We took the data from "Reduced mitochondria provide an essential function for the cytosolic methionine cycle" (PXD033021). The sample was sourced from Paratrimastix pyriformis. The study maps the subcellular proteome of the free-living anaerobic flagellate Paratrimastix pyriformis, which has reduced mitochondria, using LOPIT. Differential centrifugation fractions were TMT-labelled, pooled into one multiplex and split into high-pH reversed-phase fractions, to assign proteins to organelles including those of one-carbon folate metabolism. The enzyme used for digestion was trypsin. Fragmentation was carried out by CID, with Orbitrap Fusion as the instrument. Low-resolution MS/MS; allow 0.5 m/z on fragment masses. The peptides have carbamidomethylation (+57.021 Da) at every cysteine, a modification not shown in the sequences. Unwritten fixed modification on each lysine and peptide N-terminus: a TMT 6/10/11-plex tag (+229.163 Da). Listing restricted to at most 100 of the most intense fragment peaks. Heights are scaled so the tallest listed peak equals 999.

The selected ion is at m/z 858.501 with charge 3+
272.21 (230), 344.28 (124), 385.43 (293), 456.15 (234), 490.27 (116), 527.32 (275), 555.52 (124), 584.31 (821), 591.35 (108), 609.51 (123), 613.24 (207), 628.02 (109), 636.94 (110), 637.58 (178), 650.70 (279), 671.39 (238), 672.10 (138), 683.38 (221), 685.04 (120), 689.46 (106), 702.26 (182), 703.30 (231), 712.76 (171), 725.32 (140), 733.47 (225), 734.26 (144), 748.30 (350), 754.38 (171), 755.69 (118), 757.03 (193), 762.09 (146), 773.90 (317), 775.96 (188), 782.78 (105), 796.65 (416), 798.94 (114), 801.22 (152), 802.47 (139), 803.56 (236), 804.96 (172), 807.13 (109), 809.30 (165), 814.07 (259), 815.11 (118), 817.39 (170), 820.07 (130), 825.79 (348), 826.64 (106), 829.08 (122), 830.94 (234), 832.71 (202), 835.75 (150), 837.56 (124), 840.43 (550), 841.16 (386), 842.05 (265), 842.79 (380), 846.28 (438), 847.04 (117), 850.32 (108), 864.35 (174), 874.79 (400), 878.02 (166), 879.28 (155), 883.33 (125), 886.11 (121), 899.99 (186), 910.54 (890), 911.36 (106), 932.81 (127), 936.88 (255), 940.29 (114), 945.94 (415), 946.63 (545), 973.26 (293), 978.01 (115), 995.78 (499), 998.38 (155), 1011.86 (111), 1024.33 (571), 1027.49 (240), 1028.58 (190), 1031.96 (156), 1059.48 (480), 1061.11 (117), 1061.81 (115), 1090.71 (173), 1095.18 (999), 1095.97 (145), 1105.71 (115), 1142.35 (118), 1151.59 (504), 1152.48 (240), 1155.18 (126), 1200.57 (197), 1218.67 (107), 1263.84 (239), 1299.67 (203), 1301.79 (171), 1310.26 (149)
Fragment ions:
272.21: y2
385.43: y3
527.32: y5
555.52: b3
584.31: y6 or y12(2+)
683.38: y7
754.38: y8
773.90: y16(2+)
796.65: b5
825.79: y9
826.64: y9 isotope
846.28: y18(2+)
874.79: b15(2+)
910.54: b16(2+)
945.94: b17(2+)
995.78: b18(2+)
1024.33: b19(2+)
1059.48: b20(2+)
1095.18: b21(2+)
1151.59: b22(2+)
1200.57: b23(2+)
1263.84: y13
Best hit: VLILQSGSPADPLDLAAVGAALPR, 99%
Mods: only the fixed ones | Elemental formula: C113[13C]4H198N29[15N]O34 | Calculated monoisotopic mass: 2572.4791 Da | Bond coverage: 14 of 23 | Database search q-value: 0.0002